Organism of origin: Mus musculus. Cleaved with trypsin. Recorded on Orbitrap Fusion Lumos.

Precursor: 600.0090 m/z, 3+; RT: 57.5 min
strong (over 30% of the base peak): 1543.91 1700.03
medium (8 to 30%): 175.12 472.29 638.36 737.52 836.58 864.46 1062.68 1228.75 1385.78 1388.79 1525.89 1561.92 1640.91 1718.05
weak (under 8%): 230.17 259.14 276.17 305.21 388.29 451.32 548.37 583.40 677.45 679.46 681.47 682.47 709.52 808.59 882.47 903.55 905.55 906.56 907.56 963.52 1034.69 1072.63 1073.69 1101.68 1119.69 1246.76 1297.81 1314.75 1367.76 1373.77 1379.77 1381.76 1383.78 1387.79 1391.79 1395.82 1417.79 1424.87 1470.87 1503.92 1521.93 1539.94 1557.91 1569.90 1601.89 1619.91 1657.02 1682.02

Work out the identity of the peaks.
175.12 [y1], 276.17 [y2], 472.29 [y4], 737.52 [b1], 836.58 [b2], 1062.68 [b4], 259.14 [y2-NH3], 638.36 [y6-H3PO4], 864.46 [y8-H3PO4], 963.52 [y9-H3PO4], 1228.75 [b6-H3PO4], 1424.87 [b8-H3PO4], 709.52 [a1], 808.59 [a2], 1034.69 [a4], 305.21 [cleaved tag]

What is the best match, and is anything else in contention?
1. (tmtpro)-K(tmtpro)VPEPS(ph)PVTR, probability 99%

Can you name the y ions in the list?
y1, y2 and y4.

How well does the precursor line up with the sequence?
Error +0.3 ppm vs. calculated m/z 600.0088.